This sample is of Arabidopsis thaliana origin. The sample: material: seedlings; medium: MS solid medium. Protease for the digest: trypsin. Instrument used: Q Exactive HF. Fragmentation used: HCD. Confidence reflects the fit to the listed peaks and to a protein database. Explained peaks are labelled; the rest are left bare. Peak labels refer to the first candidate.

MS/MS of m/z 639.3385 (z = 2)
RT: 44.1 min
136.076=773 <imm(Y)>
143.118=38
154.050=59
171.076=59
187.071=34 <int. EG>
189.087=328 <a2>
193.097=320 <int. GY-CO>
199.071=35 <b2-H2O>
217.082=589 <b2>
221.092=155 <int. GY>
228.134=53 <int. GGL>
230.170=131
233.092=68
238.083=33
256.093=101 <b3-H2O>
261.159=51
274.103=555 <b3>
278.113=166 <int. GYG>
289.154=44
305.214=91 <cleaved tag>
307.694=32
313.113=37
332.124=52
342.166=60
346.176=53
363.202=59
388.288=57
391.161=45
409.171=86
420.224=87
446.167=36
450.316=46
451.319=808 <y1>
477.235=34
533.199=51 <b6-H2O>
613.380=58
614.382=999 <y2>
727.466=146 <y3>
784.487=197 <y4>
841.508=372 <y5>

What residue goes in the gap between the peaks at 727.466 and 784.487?
The observed gap, 57.021, agrees with the residue mass of glycine (G), 57.021.

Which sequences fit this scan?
{"SEGYGGLYK(tmtpro)": "99%"}

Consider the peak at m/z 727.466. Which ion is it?
m/z 727.466 is labelled y3, which refers to the last 3 residues (LYK), charge 1+.

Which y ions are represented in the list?
y1, y2, y3, y4 and y5.

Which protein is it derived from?
Mitochondrial phosphate carrier protein 3, mitochondrial (MPT3, Q9FMU6), residues 223 to 231.

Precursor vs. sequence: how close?
The theoretical m/z is 639.3385, which gives an error of 0.0 ppm.